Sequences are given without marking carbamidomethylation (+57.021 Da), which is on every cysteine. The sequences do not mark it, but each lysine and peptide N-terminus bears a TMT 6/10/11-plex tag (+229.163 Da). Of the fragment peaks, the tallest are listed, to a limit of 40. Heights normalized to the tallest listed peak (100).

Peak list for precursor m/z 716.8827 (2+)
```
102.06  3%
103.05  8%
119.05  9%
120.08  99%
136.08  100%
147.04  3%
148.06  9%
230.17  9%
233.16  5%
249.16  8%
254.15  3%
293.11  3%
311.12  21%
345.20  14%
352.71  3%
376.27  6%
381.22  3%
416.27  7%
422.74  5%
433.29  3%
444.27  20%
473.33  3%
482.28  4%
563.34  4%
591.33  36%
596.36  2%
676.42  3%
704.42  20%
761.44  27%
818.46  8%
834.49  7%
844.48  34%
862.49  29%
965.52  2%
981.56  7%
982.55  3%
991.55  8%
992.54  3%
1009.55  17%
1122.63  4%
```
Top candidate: DVFLGTFLYE (confidence 0.99)
Mods: only the fixed ones | Precursor mass error: +1.4 ppm | Explained intensity: 85% | Backbone bonds with an ion: 9 of 9 | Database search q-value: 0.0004 | Organism: Felis catus | Specificity: one end was not made by the enzyme | Residues whose order the peaks leave open: none
Peak identities:
Imm-Y	136.08
Imm-F	120.08
b3	591.33
b6-H2O	844.48
b6	862.49
b5	761.44
y2	311.12
b4	704.42
b2	444.27
b7	1009.55
b1	345.20
y1	148.06
tag ion	230.17
b7-H2O	991.55
a7	981.56
a6	834.49
a2	416.27
a3	563.34
b8	1122.63
Imm-E	102.06
y2-H2O	293.11

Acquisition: Sample species: Felis catus. The sample: material: serum. Protein cleavage by trypsin. MS used: Q Exactive.